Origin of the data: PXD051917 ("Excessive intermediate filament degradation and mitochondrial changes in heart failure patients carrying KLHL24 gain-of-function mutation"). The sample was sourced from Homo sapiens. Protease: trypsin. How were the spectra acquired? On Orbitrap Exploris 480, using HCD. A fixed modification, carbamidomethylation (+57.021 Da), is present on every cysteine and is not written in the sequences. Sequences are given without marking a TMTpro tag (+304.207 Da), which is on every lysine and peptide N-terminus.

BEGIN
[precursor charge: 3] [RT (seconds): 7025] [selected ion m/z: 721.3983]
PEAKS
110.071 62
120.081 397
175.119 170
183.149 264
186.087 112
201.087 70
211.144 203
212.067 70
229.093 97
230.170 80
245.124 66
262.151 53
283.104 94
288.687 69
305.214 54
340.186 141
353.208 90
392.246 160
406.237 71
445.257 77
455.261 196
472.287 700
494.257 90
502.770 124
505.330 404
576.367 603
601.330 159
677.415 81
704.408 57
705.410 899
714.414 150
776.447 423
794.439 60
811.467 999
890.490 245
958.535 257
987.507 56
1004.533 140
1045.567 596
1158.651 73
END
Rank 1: SLAEANNLSFPLEPLSR
Chance of being right: 99%
Formula: C90[13C]7H157N23[15N]2O30
Theoretical neutral mass: 2161.1704 Da
Intensity explained: 91%
Bonds covered: 15 of 16
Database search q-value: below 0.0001
Source protein: Cyclin-Y (CCNY, Q8ND76)
Position in protein: 280-296
Order not fixed by the main ion series: P14-L15
Ion assignments:
120.08 → imm(F)
175.12 → y1
183.15 → internal-PL-CO
186.09 → internal-AN
201.09 → internal-AE
211.14 → internal-PL
229.09 → internal-NN
245.12 → y2-NH3
262.15 → y2
305.21 → tag ion
340.19 → internal-PLE
392.25 → b1
406.24 → y7^2+
455.26 → y4-NH3
472.29 → y4
505.33 → b2
576.37 → b3
601.33 → y5
677.42 → a4
705.41 → b4
714.41 → y6
776.45 → b5
794.44 → y7-NH3
811.47 → y7
890.49 → b6
958.54 → y8
987.51 → b7-NH3
1004.53 → b7
1045.57 → y9
1158.65 → y10